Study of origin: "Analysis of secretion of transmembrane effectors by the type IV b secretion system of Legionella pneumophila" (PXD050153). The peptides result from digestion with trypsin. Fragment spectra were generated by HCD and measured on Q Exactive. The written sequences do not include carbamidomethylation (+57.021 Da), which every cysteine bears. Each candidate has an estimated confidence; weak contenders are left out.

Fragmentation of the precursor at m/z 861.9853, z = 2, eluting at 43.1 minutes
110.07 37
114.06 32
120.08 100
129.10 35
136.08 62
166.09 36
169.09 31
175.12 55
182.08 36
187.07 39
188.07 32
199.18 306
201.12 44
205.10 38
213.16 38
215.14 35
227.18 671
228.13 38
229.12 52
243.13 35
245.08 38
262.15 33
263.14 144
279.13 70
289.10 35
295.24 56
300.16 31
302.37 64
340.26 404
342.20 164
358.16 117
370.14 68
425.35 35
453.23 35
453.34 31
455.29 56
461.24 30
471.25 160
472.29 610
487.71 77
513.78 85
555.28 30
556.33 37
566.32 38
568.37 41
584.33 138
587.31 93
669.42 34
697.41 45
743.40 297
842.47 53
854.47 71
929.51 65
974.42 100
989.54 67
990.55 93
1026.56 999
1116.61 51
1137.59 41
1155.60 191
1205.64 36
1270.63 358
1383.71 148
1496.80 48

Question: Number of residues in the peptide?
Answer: 16 residues.

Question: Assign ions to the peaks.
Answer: y1 = 175.12; a2 = 199.18; internal IS = 201.12; b2 = 227.18; internal LD = 229.12; internal DE = 245.08; y2 = 262.15; b3 = 340.26; internal LLD = 342.20; internal LDE = 358.16; a4 = 425.35; b4 = 453.34; internal LLLD = 455.29; internal LLDE = 471.25; y4 = 472.29; y10²⁺ = 513.78; internal PSVGVD = 555.28; b5 = 568.37; y5 = 587.31; a6 = 669.42; b6 = 697.41; y7 = 743.40; y8 = 842.47; y9 = 929.51; y10 = 1026.56; y11-H2O = 1137.59; y11 = 1155.60; y12 = 1270.63; y13 = 1383.71; y14 = 1496.80

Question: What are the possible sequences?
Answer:
1) LLLLDEPSVGVDPISR, 99%